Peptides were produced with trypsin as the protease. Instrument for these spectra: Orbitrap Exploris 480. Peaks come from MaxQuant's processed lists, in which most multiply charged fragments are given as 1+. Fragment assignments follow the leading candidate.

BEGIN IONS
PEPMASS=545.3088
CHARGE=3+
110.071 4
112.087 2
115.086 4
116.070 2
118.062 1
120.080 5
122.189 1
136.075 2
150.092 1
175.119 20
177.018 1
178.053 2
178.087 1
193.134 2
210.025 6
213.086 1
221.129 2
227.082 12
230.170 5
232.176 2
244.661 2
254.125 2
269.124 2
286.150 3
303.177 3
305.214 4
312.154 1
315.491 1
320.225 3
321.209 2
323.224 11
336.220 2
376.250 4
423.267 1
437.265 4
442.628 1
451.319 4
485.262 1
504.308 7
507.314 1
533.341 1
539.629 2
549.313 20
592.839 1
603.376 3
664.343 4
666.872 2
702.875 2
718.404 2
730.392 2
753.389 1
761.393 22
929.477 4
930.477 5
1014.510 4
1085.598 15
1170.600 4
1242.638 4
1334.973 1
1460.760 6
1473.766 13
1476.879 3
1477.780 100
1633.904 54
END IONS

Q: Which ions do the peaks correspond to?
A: 1633.904: p, 761.393: y(6), 549.313: y(4), 175.119: y(1), 1085.598: b(8), 504.308: b(3), 120.080: immonium F, 664.343: y(5), 1014.510: y(8)-NH3, 1170.600: y(10)-NH3, 437.265: b(6)++, 305.214: intact tag, 376.250: b(1), 603.376: b(4), 286.150: y(2)-NH3, 303.177: y(2), 112.087: immonium R-NH3, 539.629: p-NH3+++, 312.154: int PDV, 592.839: b(9)++

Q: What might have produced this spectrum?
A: (+304.21)-AAGVNRPDVFQR 99%